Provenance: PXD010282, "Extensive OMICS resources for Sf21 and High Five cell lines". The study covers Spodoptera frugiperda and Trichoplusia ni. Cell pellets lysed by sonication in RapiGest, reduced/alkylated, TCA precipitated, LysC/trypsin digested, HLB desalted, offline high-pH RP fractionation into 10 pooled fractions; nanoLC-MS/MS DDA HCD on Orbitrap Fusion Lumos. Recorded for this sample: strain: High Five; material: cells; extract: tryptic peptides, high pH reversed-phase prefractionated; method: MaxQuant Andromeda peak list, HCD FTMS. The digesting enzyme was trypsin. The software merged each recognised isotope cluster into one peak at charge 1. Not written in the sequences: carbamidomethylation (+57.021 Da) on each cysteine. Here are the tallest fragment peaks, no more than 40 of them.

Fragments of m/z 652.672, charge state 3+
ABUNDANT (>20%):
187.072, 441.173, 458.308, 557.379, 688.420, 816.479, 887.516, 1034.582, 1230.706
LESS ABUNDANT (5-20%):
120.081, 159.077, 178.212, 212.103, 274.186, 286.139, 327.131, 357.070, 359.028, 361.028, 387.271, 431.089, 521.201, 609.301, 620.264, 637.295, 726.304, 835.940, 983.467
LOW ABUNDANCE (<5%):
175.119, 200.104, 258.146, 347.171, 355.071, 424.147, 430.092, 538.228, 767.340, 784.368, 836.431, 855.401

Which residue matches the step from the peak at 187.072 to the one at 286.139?
Gap: 99.067 | Match: valine (V) | Residue mass: 99.068

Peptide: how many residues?
Number of residues: 18.

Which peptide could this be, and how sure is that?
DAVPNDNPVFAQMVALVR
How sure: 99%

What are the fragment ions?
120.081  Imm-F
159.077  a2
175.119  y1
187.072  b2
200.104  int AQ
212.103  int PN
258.146  a3
274.186  y2
286.139  b3
327.131  int PND
347.171  int FAQ
387.271  y3
441.173  int PNDN
458.308  y4
538.228  int PNDNP
557.379  y5
637.295  int PNDNPV
688.420  y6
726.304  b7
816.479  y7
835.940  y15++
887.516  y8
1034.582  y9
1230.706  y11

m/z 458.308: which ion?
It is y4 at m/z 458.308: the last 4 residues (ALVR), charge 1+.

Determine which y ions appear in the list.
y1, y2, y3, y4, y5, y6, y7, y8, y9, y11 and y15.